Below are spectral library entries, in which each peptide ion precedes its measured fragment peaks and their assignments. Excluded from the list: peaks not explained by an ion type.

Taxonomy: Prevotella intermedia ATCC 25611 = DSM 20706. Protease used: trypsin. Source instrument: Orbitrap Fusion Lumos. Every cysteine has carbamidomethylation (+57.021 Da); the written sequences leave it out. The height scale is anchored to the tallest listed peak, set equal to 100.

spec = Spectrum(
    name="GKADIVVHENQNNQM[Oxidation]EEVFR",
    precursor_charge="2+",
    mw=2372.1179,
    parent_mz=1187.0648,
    MZ=[1155.065,1626.723,1489.663,683.408,584.339,1690.721,820.466,1360.620,1725.788,485.272,949.507,372.188,1424.622,1178.551,1789.786,792.471,1553.662,457.276,175.118,421.255,1178.065,679.338,322.186,1001.475,1246.570,399.223,1119.532,1118.518,550.299,655.414,556.346,1182.517,186.123],
    i=[100.0,48.4,28.4,28.4,28.4,28.4,28.2,25.3,24.4,20.5,20.0,18.1,14.3,14.1,13.1,11.6,11.2,10.9,10.6,10.2,9.2,8.7,8.5,7.6,7.4,7.0,6.5,6.4,6.2,6.2,6.1,5.8,5.6],
    annotation=["precursor-CH4SO++","y13-CH4SO","y12-CH4SO","b7","b6","y13","b8","y11-CH4SO","y14-CH4SO","b5","b9","b4","y11","precursor-NH3++","y14","a8","y12","a5","y1","y3","precursor-H2O++","y5","y2","y16++","y10-CH4SO","int ADIV","y9-CH4SO isotope","y9-CH4SO","y4","a7","a6","y9","b2"]
)
Conf.: secure

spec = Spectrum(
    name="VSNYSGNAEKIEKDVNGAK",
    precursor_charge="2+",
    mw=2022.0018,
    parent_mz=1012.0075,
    MZ=[1003.495,1101.622,488.281,1559.794,973.529,389.214,1003.000,860.444,603.308,301.150,275.171,1230.660,731.404,918.955,1472.765,962.470,861.933,1163.568,780.403,283.140,1301.698,1748.824,1542.770,736.888,1535.732,953.959,129.102,910.444,853.419,365.146,842.442,372.187,1415.754,1292.616],
    i=[100.0,61.5,60.4,57.4,55.5,54.3,54.3,52.4,46.1,44.4,44.3,41.7,38.9,38.6,37.8,34.9,34.0,34.0,32.5,29.6,24.5,24.0,23.4,22.2,22.0,21.7,21.0,19.3,16.6,16.5,15.9,15.3,14.6,14.1],
    annotation=["precursor-NH3++","y10","y5","y15","y9","y4","precursor-H2O++","y8","y6","b3","y3","y11","y7","y17++","y14","y18++","y16++","b11","y15++","b3-H2O","y12","b16","y15-NH3","y14++","b14","y18-NH3++","y1-H2O","y17-NH3++","y16-NH3++","int SNY","y8-H2O","y4-NH3","y13","b12"]
)
Conf.: secure

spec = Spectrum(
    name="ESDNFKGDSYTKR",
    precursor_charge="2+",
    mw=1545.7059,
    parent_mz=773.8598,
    MZ=[826.405,764.855,954.500,654.356,175.119,1101.565,608.310,709.336,769.387,428.141,893.361,575.209,551.287,446.152,404.261,332.108,230.076,314.098,429.125],
    i=[100.0,74.6,47.3,30.9,22.2,18.2,18.2,17.6,12.7,12.0,11.4,11.2,10.5,9.9,9.4,7.9,7.6,7.0,7.0],
    annotation=["y7","precursor-H2O++","y8","y5","y1","y9","y10++","y12++","y6","b4-H2O","b8","b5-H2O","y9++","b4","y3","b3","int DN","b3-H2O","b4-NH3"]
)
Conf.: secure

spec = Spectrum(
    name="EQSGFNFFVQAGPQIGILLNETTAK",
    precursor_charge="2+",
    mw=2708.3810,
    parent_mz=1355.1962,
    MZ=[1454.820,1059.605,1526.854,1525.851,792.330,1636.890,1397.802,776.415,889.500,663.333,1653.912,384.152,1172.687,531.221,262.119,1900.042,663.274,409.186,549.291,406.171,810.333,240.098],
    i=[100.0,96.3,68.7,66.1,65.1,63.5,59.1,56.3,47.4,44.6,35.6,33.7,29.3,28.1,25.7,23.4,23.3,21.9,21.9,20.4,18.5,15.0],
    annotation=["y14","y10","y15 isotope","y15","b7-H2O","y16-NH3","y13","y7","y8","y6","y16","b4-H2O","y11","b5-H2O","int FN","y18","b6","int FNF","y5","int SGFN","b7","b2-H2O"]
)
Conf.: secure

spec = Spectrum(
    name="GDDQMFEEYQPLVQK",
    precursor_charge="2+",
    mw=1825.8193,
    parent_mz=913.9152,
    MZ=[584.376,258.144,1280.645,244.092,374.240,275.171,257.160,1133.582,875.496,1004.543,547.180,228.133,288.082,416.140,277.118,147.112,129.102,211.143,310.213,398.130,438.272,292.130,375.133,406.160,339.203],
    i=[100.0,28.9,27.8,27.7,21.1,20.5,18.2,16.9,15.3,15.1,14.3,10.9,10.2,10.0,9.2,8.8,8.4,8.0,7.8,7.1,7.1,6.9,6.8,6.7,6.6],
    annotation=["y5","y2-NH3","y10","int DQ","y3","y2","y2-H2O","y9","y7","y8","b5","int VQ","b3","b4","int FE","y1","y1-H2O","int PL","int PLV","b4-H2O","int QPLV","int YQ","int DQM","int FEE","int QPL"]
)
Conf.: secure